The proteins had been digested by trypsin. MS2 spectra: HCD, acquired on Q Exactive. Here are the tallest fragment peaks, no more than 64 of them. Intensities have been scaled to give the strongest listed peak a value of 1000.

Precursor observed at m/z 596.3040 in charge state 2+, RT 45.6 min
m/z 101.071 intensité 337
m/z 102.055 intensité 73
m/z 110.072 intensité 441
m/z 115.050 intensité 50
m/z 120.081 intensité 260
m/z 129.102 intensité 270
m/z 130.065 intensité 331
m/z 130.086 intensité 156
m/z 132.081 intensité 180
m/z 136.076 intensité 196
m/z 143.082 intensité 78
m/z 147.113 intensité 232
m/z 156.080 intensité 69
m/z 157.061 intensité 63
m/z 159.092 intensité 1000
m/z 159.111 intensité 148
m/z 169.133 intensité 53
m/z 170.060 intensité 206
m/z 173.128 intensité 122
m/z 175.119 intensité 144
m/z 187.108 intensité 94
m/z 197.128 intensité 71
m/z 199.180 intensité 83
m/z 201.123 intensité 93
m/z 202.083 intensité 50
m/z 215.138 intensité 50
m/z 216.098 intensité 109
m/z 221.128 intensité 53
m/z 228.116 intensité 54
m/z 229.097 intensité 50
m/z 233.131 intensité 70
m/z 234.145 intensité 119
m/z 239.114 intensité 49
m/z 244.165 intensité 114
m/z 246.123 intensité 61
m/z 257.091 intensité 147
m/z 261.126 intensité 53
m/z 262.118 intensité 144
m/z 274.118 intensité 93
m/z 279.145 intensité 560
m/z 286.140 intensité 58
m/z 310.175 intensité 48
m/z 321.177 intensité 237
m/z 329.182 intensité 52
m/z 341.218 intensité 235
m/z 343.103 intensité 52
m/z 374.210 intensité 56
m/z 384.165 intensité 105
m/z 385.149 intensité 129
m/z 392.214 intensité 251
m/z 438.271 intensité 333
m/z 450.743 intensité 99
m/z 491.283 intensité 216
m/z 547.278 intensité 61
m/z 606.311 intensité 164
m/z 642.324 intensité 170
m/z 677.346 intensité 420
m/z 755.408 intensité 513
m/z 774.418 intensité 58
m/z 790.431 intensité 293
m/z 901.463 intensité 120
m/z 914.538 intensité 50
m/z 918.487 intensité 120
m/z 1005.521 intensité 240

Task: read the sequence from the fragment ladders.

The precursor at m/z 596.3040 with charge 2+ has a neutral mass of 1190.593 Da.

y ladder (C-terminus first), start = water + proton (19.018):
y1 147.113: +128.095 = K
y2 234.145: +87.032 = S
y3 321.177: +87.032 = S
y4 392.214: +71.037 = A
y5 491.283: +99.069 = V
y6 606.311: +115.028 = D
y7 677.346: +71.035 = A
y8 790.431: +113.085 = L/I
y9 918.487: +128.056 = Q
y10 1005.521: +87.034 = S
The last y ion falls 186.08 short of MH+, which corresponds to W

Assigned peptide WSQLADVASSK, theoretical mass 1190.593 Da. The ladders do not distinguish L from I.

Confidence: confident, 99%
Annotated peaks: y1 at 147.113 | y2 at 234.145 | y3 at 321.177 | y4 at 392.214 | y5 at 491.283 | y6 at 606.311 | y7 at 677.346 | y8 at 790.431 | y9 at 918.487 | y10 at 1005.521 | b2 at 274.118 | y1-H2O at 129.102 | y1-NH3 at 130.086 | y9-NH3 at 901.463 | y9-H2O++ at 450.743 | b3-H2O at 384.165 | b3-NH3 at 385.149 | a2 at 246.123 | int. ADV at 286.140 | int. SQL at 329.182 | imm. Q at 101.071 | imm. W at 159.092